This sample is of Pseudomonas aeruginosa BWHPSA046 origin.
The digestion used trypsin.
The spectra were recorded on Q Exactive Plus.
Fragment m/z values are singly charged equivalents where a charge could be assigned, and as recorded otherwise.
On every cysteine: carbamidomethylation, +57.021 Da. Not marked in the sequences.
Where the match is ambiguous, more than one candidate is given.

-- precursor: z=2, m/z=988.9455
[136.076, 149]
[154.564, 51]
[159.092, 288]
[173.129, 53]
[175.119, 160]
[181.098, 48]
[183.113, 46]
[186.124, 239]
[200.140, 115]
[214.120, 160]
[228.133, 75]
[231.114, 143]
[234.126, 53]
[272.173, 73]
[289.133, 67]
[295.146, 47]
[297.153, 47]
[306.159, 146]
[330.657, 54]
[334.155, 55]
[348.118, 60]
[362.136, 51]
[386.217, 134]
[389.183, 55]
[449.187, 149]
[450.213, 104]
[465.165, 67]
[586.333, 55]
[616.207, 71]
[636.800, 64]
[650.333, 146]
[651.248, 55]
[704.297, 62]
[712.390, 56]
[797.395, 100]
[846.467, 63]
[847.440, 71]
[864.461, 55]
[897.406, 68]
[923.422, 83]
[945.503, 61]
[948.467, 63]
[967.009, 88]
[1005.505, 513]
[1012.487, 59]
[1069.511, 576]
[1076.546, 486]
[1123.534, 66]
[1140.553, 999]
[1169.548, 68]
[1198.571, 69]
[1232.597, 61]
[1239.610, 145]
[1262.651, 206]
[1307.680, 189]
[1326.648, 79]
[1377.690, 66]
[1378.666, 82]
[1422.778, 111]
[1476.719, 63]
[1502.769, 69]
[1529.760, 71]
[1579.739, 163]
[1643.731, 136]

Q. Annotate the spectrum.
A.
y1 +R: 175.119
y3 +QM(+15.99): 450.213
y5 +SI: 650.333
y6 +F: 797.395
y8 +TN: 1012.487
y9 +G: 1069.511
y10 +A: 1140.553
y11 +V: 1239.610
y12 +S: 1326.648
y15 +DSD: 1643.731
b2 +WF: 334.155
b3 +D: 449.187
b5 +SD: 651.248
y3-CH4SO: 386.217
y5-CH4SO: 586.333
y7-CH4SO: 847.440
y9-CH4SO: 1005.505
y10-CH4SO: 1076.546
y12-CH4SO: 1262.651
y15-CH4SO: 1579.739
a2: 306.159
internal-VAG: 228.133
internal-IQM(+15.99): 389.183
internal-FDSD: 465.165
immonium W: 159.092

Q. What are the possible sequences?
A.
1) WFDSDSVAGTNFSIQM(+15.99)R 99%

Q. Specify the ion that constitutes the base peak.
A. The peak at m/z 1140.553 belongs to y10, i.e. the last 10 residues (AGTNFSIQMR), charge 1+.

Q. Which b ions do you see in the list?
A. b2, b3 and b5.

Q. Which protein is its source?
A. Methylmalonate-semialdehyde dehydrogenase [acylating] (mmsA, P28810), residues 481 to 497.

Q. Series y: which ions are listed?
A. y1, y3, y5, y6, y8, y9, y10, y11, y12 and y15.